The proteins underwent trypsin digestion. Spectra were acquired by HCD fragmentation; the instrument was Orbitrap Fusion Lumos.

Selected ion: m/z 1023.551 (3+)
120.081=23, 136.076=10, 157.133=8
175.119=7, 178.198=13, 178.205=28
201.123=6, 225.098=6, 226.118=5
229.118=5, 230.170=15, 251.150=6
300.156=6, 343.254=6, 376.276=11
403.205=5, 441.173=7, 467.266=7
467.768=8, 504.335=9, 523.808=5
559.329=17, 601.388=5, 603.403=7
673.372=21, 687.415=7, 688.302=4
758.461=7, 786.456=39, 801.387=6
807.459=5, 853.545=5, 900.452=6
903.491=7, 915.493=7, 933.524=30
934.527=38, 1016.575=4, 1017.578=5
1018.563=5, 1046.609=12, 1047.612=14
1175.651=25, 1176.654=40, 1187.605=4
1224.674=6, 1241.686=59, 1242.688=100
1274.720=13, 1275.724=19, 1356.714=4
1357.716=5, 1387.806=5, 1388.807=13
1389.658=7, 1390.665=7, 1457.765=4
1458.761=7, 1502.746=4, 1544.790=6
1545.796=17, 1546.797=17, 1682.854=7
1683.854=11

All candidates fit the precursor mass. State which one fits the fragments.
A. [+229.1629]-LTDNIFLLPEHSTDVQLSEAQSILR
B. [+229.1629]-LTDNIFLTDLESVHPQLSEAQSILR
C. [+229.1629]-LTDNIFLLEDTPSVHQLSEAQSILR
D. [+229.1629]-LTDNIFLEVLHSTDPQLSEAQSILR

The answer is D, [+229.1629]-LTDNIFLEVLHSTDPQLSEAQSILR. Matched b and y ions: 12 for A, 11 for B, 10 for C and 17 for D.

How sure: confident
Peak labels: y11 1241.69; b5 786.46; b6 933.52; b8 1175.65; immonium F 120.08; b4 673.37; b9 isotope 1275.72; b3 559.33; tag ion 230.17; b7 isotope 1047.61; b9 1274.72; b7 1046.61; a5 758.46; y1 175.12; int(HSTD) 441.17; y6 687.42; y8 903.49; b1 343.25; y14 1544.79; y12 isotope 1357.72; b10 1387.81; y12 1356.71; y9 1016.58; y13 1457.77